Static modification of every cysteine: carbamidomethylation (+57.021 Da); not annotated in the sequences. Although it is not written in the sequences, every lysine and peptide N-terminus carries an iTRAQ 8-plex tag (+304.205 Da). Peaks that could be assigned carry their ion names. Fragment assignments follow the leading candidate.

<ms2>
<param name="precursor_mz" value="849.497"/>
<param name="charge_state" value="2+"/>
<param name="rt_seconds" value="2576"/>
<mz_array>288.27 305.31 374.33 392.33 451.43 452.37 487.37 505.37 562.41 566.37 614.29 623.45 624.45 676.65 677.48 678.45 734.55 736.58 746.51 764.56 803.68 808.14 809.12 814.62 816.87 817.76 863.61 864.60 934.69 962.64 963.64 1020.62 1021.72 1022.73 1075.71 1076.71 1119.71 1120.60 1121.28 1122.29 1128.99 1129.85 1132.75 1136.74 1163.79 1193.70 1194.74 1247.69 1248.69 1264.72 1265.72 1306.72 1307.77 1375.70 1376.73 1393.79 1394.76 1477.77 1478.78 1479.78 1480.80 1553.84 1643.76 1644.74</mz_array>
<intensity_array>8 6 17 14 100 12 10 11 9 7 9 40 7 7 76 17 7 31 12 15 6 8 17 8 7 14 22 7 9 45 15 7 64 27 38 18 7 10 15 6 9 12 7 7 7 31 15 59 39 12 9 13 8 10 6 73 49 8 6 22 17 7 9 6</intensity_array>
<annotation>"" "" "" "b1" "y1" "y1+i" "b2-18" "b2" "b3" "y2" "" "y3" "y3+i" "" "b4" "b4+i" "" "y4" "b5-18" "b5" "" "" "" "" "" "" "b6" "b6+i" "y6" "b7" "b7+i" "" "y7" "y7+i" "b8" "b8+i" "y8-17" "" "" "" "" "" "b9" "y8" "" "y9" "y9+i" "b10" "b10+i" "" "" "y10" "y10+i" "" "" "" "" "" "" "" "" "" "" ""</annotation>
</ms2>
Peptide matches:
- SIGDSVVIGDK: 99%
Chemical formula: C60[13C]14H128N18[15N]2O24 | Bond coverage: 10 of 10 | Source protein: Inositol 1,4,5-trisphosphate-gated calcium channel ITPR1 (Itpr1, P29994)

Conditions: The sample analysed here came from Rattus rattus. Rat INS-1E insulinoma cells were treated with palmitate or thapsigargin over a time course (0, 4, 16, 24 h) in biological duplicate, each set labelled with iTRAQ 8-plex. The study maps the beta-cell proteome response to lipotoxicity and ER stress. The sample: material: INS-1E insulinoma cells; strain: INS-1E. Protein digestion was performed with trypsin. Spectra from LTQ Orbitrap Velos, fragmentation method CID. MS2 resolution: low (0.5 m/z tolerance).